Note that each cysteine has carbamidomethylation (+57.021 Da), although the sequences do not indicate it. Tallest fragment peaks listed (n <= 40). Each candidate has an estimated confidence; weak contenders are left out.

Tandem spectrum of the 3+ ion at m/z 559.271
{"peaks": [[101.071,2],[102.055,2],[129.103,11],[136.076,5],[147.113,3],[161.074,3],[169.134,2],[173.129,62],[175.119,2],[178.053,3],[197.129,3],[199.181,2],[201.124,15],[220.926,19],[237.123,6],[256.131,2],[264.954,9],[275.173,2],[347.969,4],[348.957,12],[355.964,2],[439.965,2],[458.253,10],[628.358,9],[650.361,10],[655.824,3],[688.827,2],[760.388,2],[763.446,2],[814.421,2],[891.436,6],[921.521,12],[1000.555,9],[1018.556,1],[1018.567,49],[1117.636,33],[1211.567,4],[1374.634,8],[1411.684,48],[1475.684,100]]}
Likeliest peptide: TVTYDFERLM(ox)EGAK
Estimated confidence: 0.90
Theoretical neutral mass: 1674.7923 Da; Share of listed intensity explained: 54%; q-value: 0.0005; Protein's organism: Escherichia coli
Fragment matches:
- 102.06: immonium E
- 129.10: y(1)-H2O
- 136.08: immonium Y
- 147.11: y(1)
- 173.13: a(2)
- 201.12: b(2)
- 275.17: y(3)
- 1211.57: y(10)
- 1374.63: y(11)
- 1411.68: y(12)-CH4SO
- 1475.68: y(12)

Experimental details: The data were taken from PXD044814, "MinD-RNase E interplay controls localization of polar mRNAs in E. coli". The sample derives from Escherichia coli. Sample conditions: strain: chi1488 (minicell-producing); material: minicells (cell poles); extract: anti-GFP pull-down of MS2-GFP-bound RNA, on-bead tryptic digest. Digestion of the proteins employed trypsin. The instrument used was Q Exactive Plus. Processing: isotope clusters collapsed and converted to charge 1; other peaks left as measured.